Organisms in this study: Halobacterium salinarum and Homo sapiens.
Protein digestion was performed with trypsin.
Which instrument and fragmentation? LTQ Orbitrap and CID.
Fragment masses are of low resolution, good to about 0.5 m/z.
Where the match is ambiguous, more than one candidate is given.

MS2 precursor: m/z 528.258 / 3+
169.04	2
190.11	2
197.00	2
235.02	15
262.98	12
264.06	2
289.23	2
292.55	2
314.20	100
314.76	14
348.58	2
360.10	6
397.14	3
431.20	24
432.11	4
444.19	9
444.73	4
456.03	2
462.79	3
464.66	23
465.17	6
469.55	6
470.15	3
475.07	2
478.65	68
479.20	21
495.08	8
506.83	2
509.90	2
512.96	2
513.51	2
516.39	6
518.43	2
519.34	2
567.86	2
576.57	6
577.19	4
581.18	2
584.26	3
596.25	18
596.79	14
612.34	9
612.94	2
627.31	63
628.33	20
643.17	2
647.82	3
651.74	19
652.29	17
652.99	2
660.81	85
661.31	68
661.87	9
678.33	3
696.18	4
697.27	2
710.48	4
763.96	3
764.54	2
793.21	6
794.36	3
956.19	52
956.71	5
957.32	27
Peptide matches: {"AGHDSIDPYPVAANR": "99%"}
Formula: C68H103N21O23
Theoretical neutral mass: 1581.7536 Da
Matched intensity: 48%
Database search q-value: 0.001
From protein: Alanine--tRNA ligase (alaS, Q9HN24)
Measured neutral mass: 1581.752 Da
Assignments: 235.02 b5 2+; 314.20 y6 2+; 360.10 y3; 397.14 b8 2+; 431.20 y4; 432.11 y4 isotope; 444.19 y8 2+; 478.65 b9 2+; 581.18 b6; 612.34 b12 2+; 627.31 y6; 628.33 y6 isotope; 647.82 b13 2+; 696.18 b7; 697.27 b7 isotope; 793.21 b8; 794.36 b8 isotope; 956.19 b9